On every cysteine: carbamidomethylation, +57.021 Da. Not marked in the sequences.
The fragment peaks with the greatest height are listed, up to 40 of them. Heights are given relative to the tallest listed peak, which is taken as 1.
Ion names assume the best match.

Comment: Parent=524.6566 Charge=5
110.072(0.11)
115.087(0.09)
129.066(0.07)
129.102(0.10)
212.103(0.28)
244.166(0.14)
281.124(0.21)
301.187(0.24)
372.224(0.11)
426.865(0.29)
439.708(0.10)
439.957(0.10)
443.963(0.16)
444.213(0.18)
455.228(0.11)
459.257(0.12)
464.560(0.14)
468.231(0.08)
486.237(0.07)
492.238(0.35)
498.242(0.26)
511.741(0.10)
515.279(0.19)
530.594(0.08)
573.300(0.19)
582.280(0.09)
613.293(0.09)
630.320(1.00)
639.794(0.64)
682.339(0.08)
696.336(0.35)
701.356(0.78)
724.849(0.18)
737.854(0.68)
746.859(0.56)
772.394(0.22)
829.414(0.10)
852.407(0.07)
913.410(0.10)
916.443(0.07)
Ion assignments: 244.166 is y2 | 301.187 is y3 | 372.224 is y4 | 459.257 is y5 | 573.300 is y6 | 630.320 is y7 | 701.356 is y8 | 772.394 is y9 | 829.414 is y10 | 916.443 is y11 | 468.231 is b4 | 913.410 is b9 | 582.280 is b11(2+) | 639.794 is b12(2+) | 426.865 is b12(3+) | 696.336 is b13(2+) | 464.560 is b13(3+) | 746.859 is b14(2+) | 498.242 is b14(3+) | 530.594 is b15(3+) | 852.407 is b16(2+) | 129.102 is y1-H2O | 613.293 is y7-NH3 | 737.854 is b14-H2O(2+) | 129.066 is internal GA | 212.103 is internal PN | 110.072 is immonium H
Leading candidate: SRSHTSEGAHLDITPNSGAAGNSAGPK (0.99)
Calculated monoisotopic mass: 2618.2433 Da
Intensity explained: 78%
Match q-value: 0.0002
Source protein: Protein NDRG1 (NDRG1, Q92597)
Position in protein: 362-388
Observed mass: 2618.247 Da
Order not fixed by the main ion series: S1-H4, T5-A9, H10-L11, P26-K27

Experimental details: The specimen is from Homo sapiens. Experimental condition: material: right atrium biopsy; clinical group: mitral valve regurgitation; fraction: 1. Proteolysis was carried out with trypsin. MS instrument: Q Exactive | fragmentation: HCD.